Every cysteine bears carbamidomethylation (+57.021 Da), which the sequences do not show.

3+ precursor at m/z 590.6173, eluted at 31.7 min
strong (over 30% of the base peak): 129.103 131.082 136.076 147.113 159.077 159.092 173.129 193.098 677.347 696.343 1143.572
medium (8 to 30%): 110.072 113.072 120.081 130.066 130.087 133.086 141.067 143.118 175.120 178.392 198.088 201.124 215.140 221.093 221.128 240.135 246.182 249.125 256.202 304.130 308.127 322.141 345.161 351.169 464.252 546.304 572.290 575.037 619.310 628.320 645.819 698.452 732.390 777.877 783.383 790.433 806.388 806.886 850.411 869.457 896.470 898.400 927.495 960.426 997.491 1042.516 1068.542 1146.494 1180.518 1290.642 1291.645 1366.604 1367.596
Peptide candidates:
* ASGYTFTDHIMNWVK | almost certain
Modified residues: none
Explained intensity: 70%
Bond coverage: 12 of 14
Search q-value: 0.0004
Neutral mass: 1768.830 Da
Order not fixed by the main ion series: A1-S2, N12-W13
Fragment ions: 110.072 immonium H, 120.081 immonium F, 129.103 y_1-H2O+, 130.087 y_1-NH3+, 131.082 a_2+, 136.076 immonium Y, 141.067 b_2-H2O+, 147.113 y_1+, 159.077 b_2+, 159.092 immonium W, 193.098 int GY-CO, 198.088 b_3-H2O+, 221.093 int GY, 221.128 int TF-CO, 246.182 y_2+, 249.125 int TF, 304.130 int GYT-H2O, 308.127 int SGY, 322.141 int GYT, 464.252 y_7++, 546.304 y_4+, 572.290 y_9++, 645.819 y_10++, 677.347 y_5+, 696.343 y_11++, 777.877 y_12++, 790.433 y_6+, 806.388 y_13++, 806.886 y_13++ M+1, 927.495 y_7+, 1042.516 y_8+, 1143.572 y_9+, 1290.642 y_10+, 1291.645 y_10+ M+1

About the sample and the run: Digest: trypsin. The measurements used Orbitrap Fusion Lumos as the mass spectrometer and HCD for fragmentation.